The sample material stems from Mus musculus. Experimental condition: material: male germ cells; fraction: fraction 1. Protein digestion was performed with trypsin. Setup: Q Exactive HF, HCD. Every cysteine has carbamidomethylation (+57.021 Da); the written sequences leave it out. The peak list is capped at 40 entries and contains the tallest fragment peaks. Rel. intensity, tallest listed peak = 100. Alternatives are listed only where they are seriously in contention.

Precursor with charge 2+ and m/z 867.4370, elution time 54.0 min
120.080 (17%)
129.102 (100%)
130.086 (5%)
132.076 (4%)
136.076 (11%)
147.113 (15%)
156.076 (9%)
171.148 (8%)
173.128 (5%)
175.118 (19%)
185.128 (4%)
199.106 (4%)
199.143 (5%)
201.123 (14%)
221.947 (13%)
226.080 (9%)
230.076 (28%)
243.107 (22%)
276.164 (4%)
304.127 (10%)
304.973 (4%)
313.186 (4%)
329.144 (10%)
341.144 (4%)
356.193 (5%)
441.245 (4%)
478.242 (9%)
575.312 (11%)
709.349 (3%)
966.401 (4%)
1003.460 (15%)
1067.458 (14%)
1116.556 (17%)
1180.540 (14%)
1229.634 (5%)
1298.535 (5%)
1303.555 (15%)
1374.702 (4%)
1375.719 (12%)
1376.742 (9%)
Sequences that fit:
1. VVNQLLTEM(ox)DGLETR [high, 99%]
Modifications: oxidation on M9
Formula: C72H124N20O27S
Species: Mus musculus
Stretches of unproven order: E8-D10, G11-E13
Explained peaks: a2 = 171.148; y1 = 175.118; b2 = 199.143; y2 = 276.164; b3 = 313.186; b4 = 441.245; y5 = 575.312; y8 = 966.401; y9-64 = 1003.460; y9 = 1067.458; y10 = 1180.540; y11-64 = 1229.634